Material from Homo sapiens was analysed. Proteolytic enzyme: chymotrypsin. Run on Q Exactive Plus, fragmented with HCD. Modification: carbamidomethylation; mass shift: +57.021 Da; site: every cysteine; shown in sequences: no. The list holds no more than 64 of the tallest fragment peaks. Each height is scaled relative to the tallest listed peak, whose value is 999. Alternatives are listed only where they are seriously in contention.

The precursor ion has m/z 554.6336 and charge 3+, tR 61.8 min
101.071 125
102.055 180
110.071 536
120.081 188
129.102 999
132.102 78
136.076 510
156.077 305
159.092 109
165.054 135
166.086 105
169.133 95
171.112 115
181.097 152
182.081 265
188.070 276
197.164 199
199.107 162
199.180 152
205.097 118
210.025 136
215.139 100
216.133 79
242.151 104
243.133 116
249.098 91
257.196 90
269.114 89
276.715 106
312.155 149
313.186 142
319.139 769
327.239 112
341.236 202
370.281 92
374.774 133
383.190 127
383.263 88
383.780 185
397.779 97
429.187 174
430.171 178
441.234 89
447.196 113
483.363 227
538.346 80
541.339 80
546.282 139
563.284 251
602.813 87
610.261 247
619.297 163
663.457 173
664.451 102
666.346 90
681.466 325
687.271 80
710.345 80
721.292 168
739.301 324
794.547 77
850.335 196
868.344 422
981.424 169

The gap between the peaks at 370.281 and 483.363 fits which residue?
Observed difference: 113.082. Matching residue: leucine or isoleucine (L/I). Residue mass: 113.084.

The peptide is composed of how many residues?
The peptide has 13 residues.

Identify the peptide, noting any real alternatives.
{"KKIIPTLEEYQHY": 0.99}

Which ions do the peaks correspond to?
mz,ion
129.102,b(2)(2+)
319.139,y(2)
110.071,Imm-H
136.076,Imm-Y
868.344,y(6)
681.466,b(6)
739.301,y(5)
182.081,y(1)
610.261,y(4)
483.363,b(4)
341.236,b(6)(2+)
850.335,y(6)-18
102.055,Imm-E
430.171,y(3)-17
429.187,y(3)-18
663.457,b(6)-18
981.424,y(7)
721.292,y(5)-18
199.107,internal PT
181.097,internal PT-18
101.071,Imm-Q
243.133,internal LE
171.112,internal PT-28
447.196,y(3)
215.139,internal TL
397.779,b(7)(2+)
370.281,b(3)
257.196,b(2)
441.234,internal PTLE
794.547,b(7)

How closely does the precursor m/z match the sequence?
Computed m/z 554.6348, giving -2.1 ppm error.